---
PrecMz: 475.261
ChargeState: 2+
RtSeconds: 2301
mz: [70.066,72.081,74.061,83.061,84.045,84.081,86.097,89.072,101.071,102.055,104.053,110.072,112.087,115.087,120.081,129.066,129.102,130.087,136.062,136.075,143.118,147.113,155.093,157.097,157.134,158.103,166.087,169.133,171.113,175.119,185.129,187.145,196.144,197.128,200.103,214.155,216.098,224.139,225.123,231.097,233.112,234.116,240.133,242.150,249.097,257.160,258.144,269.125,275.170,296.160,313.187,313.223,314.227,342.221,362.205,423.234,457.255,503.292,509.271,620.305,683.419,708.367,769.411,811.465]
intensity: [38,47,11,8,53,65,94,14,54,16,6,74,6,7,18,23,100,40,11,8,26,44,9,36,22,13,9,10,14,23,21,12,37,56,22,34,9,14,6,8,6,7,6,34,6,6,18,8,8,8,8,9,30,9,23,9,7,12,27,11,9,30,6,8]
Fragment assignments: 147.113: y1 +K; 275.170: y2 +Q; 362.205: y3 +S; 509.271: y4 +F; 708.367: y6 +AQ; 242.150: b2 +QI; 313.187: b3 +A; 129.102: y1-H2O; 130.087: y1-NH3; 257.160: y2-H2O; 258.144: y2-NH3; 620.305: y5-NH3; 224.139: b2-H2O; 225.123: b2-NH3; 296.160: b3-NH3; 423.234: b4-H2O; 101.071: a1; 214.155: a2; 84.045: imm Q-NH3; 84.081: imm K-NH3; 86.097: imm L/I; 120.081: imm F
Best hit: QIAQFSQK
How sure: very strong, 99%
Modifications: none
Chemical formula: C42H68N12O13
Matched intensity: 49%
Source protein: Pyridine nucleotide-disulfide oxidoreductase domain-containing protein 2 (PYROXD2, Q8N2H3)
Protein positions: 147-154
Organism: Homo sapiens
Measured neutral mass: 948.507 Da

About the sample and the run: Taxonomy: Homo sapiens. The protease here was trypsin. Frag. method: HCD.